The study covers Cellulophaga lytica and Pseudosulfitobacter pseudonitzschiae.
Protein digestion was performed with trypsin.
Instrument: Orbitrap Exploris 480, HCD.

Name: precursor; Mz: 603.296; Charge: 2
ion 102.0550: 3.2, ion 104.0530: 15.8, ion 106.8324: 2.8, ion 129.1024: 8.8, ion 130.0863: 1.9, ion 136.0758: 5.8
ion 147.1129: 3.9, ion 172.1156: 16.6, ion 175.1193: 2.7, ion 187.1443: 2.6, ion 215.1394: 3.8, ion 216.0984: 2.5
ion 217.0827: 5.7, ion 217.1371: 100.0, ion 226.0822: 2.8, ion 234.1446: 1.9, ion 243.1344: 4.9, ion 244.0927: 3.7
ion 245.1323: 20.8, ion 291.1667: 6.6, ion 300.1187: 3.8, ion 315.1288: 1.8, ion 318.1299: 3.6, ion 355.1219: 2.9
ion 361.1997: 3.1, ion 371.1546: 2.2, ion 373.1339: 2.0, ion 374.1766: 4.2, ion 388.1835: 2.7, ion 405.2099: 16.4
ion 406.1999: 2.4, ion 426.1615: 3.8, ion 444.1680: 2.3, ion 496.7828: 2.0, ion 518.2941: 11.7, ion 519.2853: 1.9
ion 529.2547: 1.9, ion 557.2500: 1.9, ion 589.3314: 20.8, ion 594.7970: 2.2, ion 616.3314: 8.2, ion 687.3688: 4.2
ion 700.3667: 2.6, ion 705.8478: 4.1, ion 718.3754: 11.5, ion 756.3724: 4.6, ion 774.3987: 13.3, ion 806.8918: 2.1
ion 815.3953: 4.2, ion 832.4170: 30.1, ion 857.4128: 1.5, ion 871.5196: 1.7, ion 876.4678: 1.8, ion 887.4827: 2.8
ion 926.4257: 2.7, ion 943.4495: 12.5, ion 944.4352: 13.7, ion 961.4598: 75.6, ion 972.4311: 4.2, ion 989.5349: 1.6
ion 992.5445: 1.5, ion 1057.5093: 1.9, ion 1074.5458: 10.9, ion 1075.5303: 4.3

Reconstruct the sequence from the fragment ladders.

For the precursor at m/z 603.296 in charge state 2+, the neutral mass is 1204.577 Da.

With water plus a proton (19.018) as the starting point, the y ladder from the C-terminus reads:
y1 147.1129: +128.0951 = K
y2 234.1446: +87.0317 = S
y3 291.1667: +57.0221 = G
y4 405.2099: +114.0432 = N
y5 518.2941: +113.0842 = L/I
y6 589.3314: +71.0373 = A
y7 718.3754: +129.0440 = E
y8 832.4170: +114.0416 = N
y9 961.4598: +129.0428 = E
y10 1074.5458: +113.0860 = L/I
End of the y ladder to MH+: 131.04 = M

b ladder, starting at 1.007 for a proton, read from the N-terminus:
b2 245.1323: +244.1250 = a gap (could be F + P, or L/I + M, in either order)
b3 374.1766: +129.0443 = E

The match is the peptide MIENEALNGSK. Its calculated mass is 1204.576 Da. The steps do not tell L from I, so the letters chosen there are not shown by the ladders.

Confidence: confident
Labelled peaks: 147.1129 [y1] | 234.1446 [y2] | 291.1667 [y3] | 405.2099 [y4] | 518.2941 [y5] | 589.3314 [y6] | 718.3754 [y7] | 832.4170 [y8] | 961.4598 [y9] | 1074.5458 [y10] | 245.1323 [b2] | 374.1766 [b3] | 129.1024 [y1-18] | 130.0863 [y1-17] | 388.1835 [y4-17] | 700.3667 [y7-18] | 815.3953 [y8-17] | 943.4495 [y9-18] | 944.4352 [y9-17] | 1057.5093 [y10-17] | 217.1371 [a2] | 215.1394 [internal-IE-28] | 216.0984 [internal-EN-28] | 226.0822 [internal-EN-18] | 243.1344 [internal-IE] | 244.0927 [internal-EN] | 315.1288 [internal-NEA] | 373.1339 [internal-ENE] | 102.0550 [immonium E] | 104.0530 [immonium M]